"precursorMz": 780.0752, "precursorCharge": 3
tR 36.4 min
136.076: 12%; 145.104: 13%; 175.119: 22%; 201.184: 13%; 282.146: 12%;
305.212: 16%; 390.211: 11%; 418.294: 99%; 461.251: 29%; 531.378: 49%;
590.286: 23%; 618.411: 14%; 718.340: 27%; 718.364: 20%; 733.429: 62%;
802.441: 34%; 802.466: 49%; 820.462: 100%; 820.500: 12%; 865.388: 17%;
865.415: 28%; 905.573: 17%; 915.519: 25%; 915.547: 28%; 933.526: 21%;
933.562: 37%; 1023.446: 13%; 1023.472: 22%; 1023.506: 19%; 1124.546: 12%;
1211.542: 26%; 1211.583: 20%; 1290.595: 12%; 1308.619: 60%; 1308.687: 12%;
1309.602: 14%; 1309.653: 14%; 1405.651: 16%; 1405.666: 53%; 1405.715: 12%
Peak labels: 175.12 (y1 +R) | 390.21 (y3 +QS) | 461.25 (y4 +A) | 590.29 (y5 +E) | 718.34 (y6 +Q) | 865.42 (y7 +F) | 1023.47 (y9 +GT) | 1124.55 (y10 +T) | 1211.58 (y11 +S) | 1308.62 (y12 +P) | 1405.67 (y13 +P) | 418.29 (b1 +[iTRAQ8plex]-L) | 531.38 (b2 +L) | 618.41 (b3 +S) | 733.43 (b4 +D) | 820.46 (b5 +S) | 933.56 (b6 +L) | 1290.60 (y12-H2O) | 802.47 (b5-H2O) | 915.55 (b6-H2O) | 282.15 (int. PPS) | 305.21 (cleaved tag)
Leading candidate: [iTRAQ8plex]-LLSDSLPPSTGTFQEAQSR
Estimated probability: 99%
Modifications: an iTRAQ 8-plex tag on the N-terminus
Precursor error: -3.5 ppm
Intensity explained: 72%
Bonds covered: 16 of 18
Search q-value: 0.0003
Source protein: Talin 1 (TLN1, A0ABI7X3Y4)
Location: 1240-1258
Protein's organism: Felis catus
Neutral mass: 2337.204 Da

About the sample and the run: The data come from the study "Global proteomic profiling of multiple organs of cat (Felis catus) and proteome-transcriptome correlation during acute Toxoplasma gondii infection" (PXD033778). The sample derives from Felis catus. Sample conditions: time: 7 days post-infection. Digestion was done with trypsin. Instrument of acquisition: TripleTOF 5600.